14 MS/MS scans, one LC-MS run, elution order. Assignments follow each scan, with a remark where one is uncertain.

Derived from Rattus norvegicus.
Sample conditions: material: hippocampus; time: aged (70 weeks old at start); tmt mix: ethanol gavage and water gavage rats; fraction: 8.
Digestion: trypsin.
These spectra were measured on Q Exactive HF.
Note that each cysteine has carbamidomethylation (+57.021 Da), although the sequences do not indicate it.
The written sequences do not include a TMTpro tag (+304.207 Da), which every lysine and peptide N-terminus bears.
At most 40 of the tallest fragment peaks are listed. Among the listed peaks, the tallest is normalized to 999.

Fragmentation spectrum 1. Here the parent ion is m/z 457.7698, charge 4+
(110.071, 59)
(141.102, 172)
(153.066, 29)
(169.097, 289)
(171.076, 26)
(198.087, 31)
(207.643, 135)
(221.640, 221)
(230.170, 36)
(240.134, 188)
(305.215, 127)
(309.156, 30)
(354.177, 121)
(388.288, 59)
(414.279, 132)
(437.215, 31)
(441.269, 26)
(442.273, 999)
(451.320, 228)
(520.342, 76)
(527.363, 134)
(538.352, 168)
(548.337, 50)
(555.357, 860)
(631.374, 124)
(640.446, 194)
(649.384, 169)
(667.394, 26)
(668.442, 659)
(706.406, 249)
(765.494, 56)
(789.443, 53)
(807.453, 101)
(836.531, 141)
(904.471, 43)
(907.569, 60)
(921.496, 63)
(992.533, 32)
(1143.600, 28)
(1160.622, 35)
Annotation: y1 at 451.320 | y2 at 538.352 | y3 at 649.384 | y4 at 706.406 | y5 at 807.453 | y6 at 921.496 | y7 at 992.533 | y9 at 1160.622 | b1 at 442.273 | b1++ at 221.640 | b2 at 555.357 | b3 at 668.442 | b4 at 765.494 | b5 at 836.531 | b6 at 907.569 | y2-H2O at 520.342 | y3-H2O at 631.374 | y5-H2O at 789.443 | y6-NH3 at 904.471 | y9-NH3 at 1143.600 | a1 at 414.279 | a2 at 527.363 | a3 at 640.446 | PA-CO internal at 141.102 | PA internal at 169.097 | PAA internal at 240.134 | PAAN internal at 354.177 | imm(H) at 110.071 | whole tag at 305.215
Top hit: HLIPAANTGE(-18.01)SK, moderate, 65% or HLIPAANT(-18.01)GESK, very low, 15% or HLIPAANTGES(-18.01)K, very low, 5%
Positional isomers that this scan does not fully resolve.
Protein: 14-3-3 protein epsilon (Ywhae, P62260)
Location: 107-118

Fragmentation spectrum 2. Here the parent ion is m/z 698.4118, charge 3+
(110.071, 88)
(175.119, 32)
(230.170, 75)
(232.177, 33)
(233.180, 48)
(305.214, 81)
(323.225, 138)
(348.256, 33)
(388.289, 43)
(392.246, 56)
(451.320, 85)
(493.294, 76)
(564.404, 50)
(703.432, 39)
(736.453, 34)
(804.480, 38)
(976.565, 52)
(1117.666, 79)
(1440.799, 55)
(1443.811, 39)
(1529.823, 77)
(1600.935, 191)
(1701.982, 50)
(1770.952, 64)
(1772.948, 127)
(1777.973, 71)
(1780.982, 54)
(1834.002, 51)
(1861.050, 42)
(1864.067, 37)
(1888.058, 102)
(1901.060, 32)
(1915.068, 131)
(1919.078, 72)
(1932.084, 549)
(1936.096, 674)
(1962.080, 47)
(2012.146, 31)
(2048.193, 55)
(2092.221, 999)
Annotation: y1 at 451.320 | y2 at 564.404 | y4 at 736.453 | y8 at 1117.666 | y13 at 1600.935 | y14 at 1701.982 | b1 at 392.246 | b2 at 493.294 | b4 at 703.432 | b5 at 804.480 | b7 at 976.565 | b13 at 1529.823 | whole tag at 305.214
Top hit: STPLTATPGGR(+14.02)GDLK, high, 85%
Monoisotopic mass: 2092.2137 Da

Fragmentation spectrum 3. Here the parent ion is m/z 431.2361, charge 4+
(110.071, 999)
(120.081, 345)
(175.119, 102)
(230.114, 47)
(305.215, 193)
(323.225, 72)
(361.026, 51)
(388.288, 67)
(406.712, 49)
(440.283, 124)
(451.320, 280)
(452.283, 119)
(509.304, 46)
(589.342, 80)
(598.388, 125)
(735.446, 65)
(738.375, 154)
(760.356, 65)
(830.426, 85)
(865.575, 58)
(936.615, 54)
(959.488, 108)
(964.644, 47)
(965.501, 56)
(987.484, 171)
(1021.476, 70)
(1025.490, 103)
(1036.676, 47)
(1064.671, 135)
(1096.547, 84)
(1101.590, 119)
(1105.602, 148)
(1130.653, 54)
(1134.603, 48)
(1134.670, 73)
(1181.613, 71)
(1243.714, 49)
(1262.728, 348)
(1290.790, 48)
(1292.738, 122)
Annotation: y1 at 451.320 | y2 at 598.388 | y3 at 735.446 | b1 at 452.283 | b2 at 509.304 | b4 at 760.356 | b6 at 987.484 | a6 at 959.488 | imm(H) at 110.071 | imm(F) at 120.081 | whole tag at 305.215
Top hit: FGNDVQHFK and a sodium ion in place of a proton (+21.982 Da), position not fixed by the fragments, high, 90%
Protein: Growth factor receptor-bound protein 2 (Grb2, P62994)
Location: 101-109

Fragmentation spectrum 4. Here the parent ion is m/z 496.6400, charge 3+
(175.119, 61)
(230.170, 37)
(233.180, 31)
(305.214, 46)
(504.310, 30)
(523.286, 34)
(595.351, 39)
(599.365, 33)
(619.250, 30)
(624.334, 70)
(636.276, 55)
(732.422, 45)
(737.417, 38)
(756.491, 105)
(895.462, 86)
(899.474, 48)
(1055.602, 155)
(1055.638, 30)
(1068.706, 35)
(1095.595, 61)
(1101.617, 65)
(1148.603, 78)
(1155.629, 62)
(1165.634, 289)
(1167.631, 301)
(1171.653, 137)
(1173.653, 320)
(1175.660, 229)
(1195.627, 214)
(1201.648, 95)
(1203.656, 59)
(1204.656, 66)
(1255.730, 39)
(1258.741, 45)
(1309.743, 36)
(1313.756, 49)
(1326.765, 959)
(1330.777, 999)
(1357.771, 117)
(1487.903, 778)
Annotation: none made
Top hit: no peptide assigned

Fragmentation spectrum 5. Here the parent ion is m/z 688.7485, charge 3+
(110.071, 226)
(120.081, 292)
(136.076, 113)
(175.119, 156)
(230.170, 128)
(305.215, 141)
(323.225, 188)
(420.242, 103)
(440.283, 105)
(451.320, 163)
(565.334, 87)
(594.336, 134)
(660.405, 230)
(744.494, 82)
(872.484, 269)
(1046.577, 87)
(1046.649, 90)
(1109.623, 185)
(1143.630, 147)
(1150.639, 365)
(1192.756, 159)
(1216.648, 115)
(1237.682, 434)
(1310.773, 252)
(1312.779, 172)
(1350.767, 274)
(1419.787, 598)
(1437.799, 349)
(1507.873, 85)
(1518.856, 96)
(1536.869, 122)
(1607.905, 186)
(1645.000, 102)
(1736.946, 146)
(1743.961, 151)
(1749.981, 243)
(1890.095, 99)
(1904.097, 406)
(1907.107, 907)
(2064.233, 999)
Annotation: y1 at 175.119 | y6 at 660.405 | y8 at 872.484 | y13 at 1645.000 | b1 at 420.242 | b6 at 1192.756 | precursor at 2064.233 | whole tag at 305.215
Top hit: DVAVAKPDLTSALR, low, 60%

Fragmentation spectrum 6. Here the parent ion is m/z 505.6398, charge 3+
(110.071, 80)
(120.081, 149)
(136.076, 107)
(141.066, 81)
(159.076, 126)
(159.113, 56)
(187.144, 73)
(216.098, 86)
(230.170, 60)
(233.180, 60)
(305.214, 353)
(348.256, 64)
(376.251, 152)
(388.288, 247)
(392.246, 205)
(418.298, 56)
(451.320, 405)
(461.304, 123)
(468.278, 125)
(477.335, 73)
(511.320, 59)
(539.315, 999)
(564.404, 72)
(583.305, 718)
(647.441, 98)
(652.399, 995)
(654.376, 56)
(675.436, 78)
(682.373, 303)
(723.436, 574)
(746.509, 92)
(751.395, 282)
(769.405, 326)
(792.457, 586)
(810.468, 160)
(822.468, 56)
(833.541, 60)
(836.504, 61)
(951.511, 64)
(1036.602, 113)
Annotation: y1 at 451.320 | y2 at 564.404 | y3 at 647.441 | y4 at 746.509 | y5 at 833.541 | b1 at 468.278 | b2 at 583.305 | b3 at 682.373 | b4 at 769.405 | b6 at 951.511 | b4-H2O at 751.395 | a3 at 654.376 | imm(Y) at 136.076 | whole tag at 305.214
Top hit: YDVSVT(-18.01)LK, high, 90%
Monoisotopic mass: 1513.9001 Da
Protein: Sodium channel regulatory subunit beta-2 (Scn2b, P54900)
Location: 108-115

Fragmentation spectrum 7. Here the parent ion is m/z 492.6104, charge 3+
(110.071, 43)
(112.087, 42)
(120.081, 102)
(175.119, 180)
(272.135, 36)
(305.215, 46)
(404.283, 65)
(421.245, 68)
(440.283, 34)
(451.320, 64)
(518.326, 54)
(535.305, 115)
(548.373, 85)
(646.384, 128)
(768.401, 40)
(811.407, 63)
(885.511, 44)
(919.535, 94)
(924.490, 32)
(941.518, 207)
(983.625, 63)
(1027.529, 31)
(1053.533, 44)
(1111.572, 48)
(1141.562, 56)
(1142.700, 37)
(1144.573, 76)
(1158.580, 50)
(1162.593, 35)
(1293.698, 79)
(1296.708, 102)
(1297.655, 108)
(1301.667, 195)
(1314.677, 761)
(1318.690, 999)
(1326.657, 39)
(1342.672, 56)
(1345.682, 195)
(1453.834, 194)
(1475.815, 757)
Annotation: y1 at 175.119 | y8 at 919.535 | y2-NH3 at 272.135 | y9-NH3 at 1053.533 | precursor at 1475.815 | imm(R-NH3) at 112.087 | imm(F) at 120.081 | whole tag at 305.215
Top hit: TELSFALVNR with a sodium ion in place of a proton (+21.982 Da) (unlocalised), very low, 25%

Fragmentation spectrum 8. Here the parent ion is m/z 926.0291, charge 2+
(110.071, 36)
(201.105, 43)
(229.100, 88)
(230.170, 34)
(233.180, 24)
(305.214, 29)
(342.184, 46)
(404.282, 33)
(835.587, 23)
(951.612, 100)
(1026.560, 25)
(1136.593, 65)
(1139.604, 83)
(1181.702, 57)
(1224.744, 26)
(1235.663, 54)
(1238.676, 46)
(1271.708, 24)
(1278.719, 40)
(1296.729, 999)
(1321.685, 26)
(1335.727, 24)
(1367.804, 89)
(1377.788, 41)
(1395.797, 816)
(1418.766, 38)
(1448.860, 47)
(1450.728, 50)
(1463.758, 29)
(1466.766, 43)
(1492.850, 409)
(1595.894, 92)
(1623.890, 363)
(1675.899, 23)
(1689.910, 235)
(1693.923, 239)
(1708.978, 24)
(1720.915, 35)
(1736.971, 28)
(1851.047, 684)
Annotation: y10 at 1418.766 | b9 at 1271.708 | precursor at 1851.047 | whole tag at 305.214
Top hit: QFGIVTIGEEK with a sodium ion in place of a proton (+21.982 Da) (unlocalised), very low, 25%

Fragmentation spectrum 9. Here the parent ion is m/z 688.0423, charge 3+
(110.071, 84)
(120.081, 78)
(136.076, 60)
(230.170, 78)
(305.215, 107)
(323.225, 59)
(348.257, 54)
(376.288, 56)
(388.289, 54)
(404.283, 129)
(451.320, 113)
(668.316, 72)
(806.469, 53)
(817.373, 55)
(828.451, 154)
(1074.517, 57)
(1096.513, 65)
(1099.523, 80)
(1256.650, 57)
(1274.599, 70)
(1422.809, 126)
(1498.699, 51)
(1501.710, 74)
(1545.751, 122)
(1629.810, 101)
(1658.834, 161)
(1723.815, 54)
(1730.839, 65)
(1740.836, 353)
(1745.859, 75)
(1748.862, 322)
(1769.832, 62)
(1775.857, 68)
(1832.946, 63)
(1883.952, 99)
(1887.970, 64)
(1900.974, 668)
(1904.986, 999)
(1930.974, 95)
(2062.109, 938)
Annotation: y1 at 451.320 | y5 at 806.469 | y7 at 1074.517 | y9 at 1274.599 | y12 at 1545.751 | y13 at 1658.834 | b1 at 404.283 | b9 at 1256.650 | a1 at 376.288 | precursor at 2062.109 | whole tag at 305.215
Top hit: VISALAEMDSGPNK with a sodium ion in place of a proton (+21.982 Da) (unlocalised), low, 40%

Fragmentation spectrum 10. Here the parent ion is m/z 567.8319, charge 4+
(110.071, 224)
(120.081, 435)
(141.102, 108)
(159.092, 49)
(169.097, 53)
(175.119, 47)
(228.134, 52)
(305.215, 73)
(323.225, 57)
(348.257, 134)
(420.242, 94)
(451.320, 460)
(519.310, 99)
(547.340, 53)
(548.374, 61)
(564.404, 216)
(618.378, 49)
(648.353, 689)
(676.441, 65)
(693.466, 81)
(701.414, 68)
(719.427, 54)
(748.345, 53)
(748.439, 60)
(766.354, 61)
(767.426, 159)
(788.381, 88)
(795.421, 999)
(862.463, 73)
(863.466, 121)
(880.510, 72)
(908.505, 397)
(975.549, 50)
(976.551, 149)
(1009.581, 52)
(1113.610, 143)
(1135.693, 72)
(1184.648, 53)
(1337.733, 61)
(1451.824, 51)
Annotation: y1 at 451.320 | y2 at 548.374 | y10 at 1337.733 | b2 at 547.340 | b3 at 618.378 | b4 at 719.427 | b4-H2O at 701.414 | whole tag at 305.215
Top hit: ELATVLSDQPGLLGPK with a sodium ion in place of a proton (+21.982 Da) (unlocalised), low, 40%

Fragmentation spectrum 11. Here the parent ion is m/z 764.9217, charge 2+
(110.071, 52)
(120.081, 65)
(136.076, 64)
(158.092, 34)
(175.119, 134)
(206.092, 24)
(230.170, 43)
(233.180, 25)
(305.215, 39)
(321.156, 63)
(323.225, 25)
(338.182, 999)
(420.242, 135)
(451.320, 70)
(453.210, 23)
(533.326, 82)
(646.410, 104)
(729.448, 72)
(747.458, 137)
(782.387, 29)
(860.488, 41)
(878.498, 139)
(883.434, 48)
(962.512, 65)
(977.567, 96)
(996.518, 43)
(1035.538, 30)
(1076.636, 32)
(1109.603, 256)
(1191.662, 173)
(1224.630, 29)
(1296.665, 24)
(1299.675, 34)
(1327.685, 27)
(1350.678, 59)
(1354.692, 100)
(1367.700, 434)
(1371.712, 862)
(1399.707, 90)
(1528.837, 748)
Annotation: y1 at 175.119 | y2 at 338.182 | y3 at 453.210 | y6 at 782.387 | y7 at 883.434 | y8 at 996.518 | y9 at 1109.603 | b1 at 420.242 | b2 at 533.326 | b3 at 646.410 | b4 at 747.458 | b5 at 878.498 | b6 at 977.567 | b7 at 1076.636 | b8 at 1191.662 | y1-NH3 at 158.092 | y2-NH3 at 321.156 | b4-H2O at 729.448 | b5-H2O at 860.488 | precursor at 1528.837 | imm(Y) at 136.076 | whole tag at 305.215
Top hit: DLLTMVVDYR, very high, 99%
Monoisotopic mass: 1527.8292 Da
Protein: Astrocytic phosphoprotein PEA-15 (Pea15, Q5U318)
Location: 74-83

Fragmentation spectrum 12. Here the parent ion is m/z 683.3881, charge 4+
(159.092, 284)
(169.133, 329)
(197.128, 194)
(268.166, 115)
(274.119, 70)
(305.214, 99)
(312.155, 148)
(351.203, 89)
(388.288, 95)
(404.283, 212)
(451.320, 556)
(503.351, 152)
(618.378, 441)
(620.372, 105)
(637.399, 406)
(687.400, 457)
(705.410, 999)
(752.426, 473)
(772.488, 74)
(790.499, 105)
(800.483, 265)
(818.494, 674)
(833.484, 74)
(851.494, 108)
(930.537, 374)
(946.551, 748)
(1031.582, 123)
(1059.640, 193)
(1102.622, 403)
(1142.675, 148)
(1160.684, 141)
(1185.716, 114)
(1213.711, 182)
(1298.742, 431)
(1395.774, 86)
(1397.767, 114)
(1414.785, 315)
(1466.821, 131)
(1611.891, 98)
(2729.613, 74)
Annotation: none made
Top hit: not identified

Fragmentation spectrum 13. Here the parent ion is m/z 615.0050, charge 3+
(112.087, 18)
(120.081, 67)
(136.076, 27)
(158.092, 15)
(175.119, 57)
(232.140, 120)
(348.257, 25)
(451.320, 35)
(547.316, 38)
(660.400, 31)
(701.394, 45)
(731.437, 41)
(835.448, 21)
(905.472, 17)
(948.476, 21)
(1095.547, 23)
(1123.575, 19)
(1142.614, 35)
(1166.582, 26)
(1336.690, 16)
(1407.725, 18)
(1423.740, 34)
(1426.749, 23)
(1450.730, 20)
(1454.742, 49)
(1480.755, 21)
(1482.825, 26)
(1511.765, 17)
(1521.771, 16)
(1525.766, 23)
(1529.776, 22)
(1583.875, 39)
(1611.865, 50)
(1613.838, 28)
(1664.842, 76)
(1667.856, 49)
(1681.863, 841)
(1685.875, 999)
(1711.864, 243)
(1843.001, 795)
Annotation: y1 at 175.119 | y2 at 232.140 | y6 at 701.394 | b3 at 547.316 | b4 at 660.400 | b5 at 731.437 | b8 at 1142.614 | b11 at 1482.825 | b12 at 1611.865 | y1-NH3 at 158.092 | y8-NH3 at 948.476 | y9-NH3 at 1095.547 | y10-NH3 at 1166.582 | y12-NH3 at 1336.690 | y13-NH3 at 1407.725 | a12 at 1583.875 | precursor at 1843.001 | imm(R-NH3) at 112.087 | imm(F) at 120.081
Top hit: NAGLAFIELINEGR + a sodium ion in place of a proton (+21.982 Da) (site open), high, 90%
Protein: Neurobeachin (Nbea, A0A8I6AP41)
Location: 1944-1957

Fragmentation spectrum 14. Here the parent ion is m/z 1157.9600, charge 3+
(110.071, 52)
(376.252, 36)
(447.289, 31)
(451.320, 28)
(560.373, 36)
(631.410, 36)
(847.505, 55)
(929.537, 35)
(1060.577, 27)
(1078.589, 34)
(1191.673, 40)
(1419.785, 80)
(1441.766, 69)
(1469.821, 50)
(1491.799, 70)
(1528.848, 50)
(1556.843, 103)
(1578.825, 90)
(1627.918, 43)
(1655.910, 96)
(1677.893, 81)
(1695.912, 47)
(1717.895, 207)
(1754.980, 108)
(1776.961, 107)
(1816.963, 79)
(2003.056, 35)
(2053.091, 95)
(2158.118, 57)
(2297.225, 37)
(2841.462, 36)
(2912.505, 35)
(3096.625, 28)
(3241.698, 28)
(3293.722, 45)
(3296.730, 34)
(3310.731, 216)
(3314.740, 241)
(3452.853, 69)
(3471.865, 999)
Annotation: y1 at 451.320 | y11 at 1469.821 | y13 at 1717.895 | y14 at 1816.963 | y16 at 2053.091 | y24 at 2841.462 | y25 at 2912.505 | y27 at 3096.625 | b1 at 376.252 | b2 at 447.289 | b3 at 560.373 | b4 at 631.410 | b9 at 1078.589 | b10 at 1191.673 | b12 at 1419.785 | b13 at 1556.843 | b14 at 1655.910 | b15 at 1754.980 | b17 at 2003.056 | b8-H2O at 929.537 | b9-H2O at 1060.577 | a13 at 1528.848 | a14 at 1627.918 | precursor at 3471.865 | imm(H) at 110.071
Top hit: AALAGGTTMIIDHVVPEPGSSLLTSFEK and a sodium ion in place of a proton (+21.982 Da), position not fixed by the fragments, low, 40%